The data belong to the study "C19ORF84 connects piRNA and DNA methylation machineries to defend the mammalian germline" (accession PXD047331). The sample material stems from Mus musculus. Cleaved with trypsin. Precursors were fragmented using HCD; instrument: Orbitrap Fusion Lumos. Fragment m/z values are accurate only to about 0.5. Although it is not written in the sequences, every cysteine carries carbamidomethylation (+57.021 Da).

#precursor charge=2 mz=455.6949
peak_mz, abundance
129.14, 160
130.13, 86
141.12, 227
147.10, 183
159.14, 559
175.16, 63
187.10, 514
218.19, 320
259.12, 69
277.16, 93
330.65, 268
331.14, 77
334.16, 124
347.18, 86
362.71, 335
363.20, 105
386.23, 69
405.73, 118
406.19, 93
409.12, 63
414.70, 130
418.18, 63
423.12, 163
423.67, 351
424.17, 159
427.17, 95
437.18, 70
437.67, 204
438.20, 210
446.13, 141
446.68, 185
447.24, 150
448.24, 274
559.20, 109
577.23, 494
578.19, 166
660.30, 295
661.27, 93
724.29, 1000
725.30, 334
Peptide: GEM[Oxidation]ETEAK - almost certain
Chemical formula: C35H59N9O17S; Precursor mass error: +0.3 ppm; Bond coverage: 7 of 7; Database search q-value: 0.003; Protein's organism: Mus musculus
What each peak is:
| m/z | ion |
|---|---|
| 129.14 | y1-18 |
| 147.10 | y1 |
| 159.14 | a2 |
| 187.10 | b2 |
| 218.19 | y2 |
| 334.16 | b3 |
| 347.18 | y3 |
| 362.71 | y6^2+ |
| 418.18 | y7-18^2+ |
| 427.17 | y7^2+ |
| 446.68 | parent-18^2+ |
| 448.24 | y4 |
| 577.23 | y5 |
| 578.19 | y5 isotope |
| 724.29 | y6 |
| 725.30 | y6 isotope |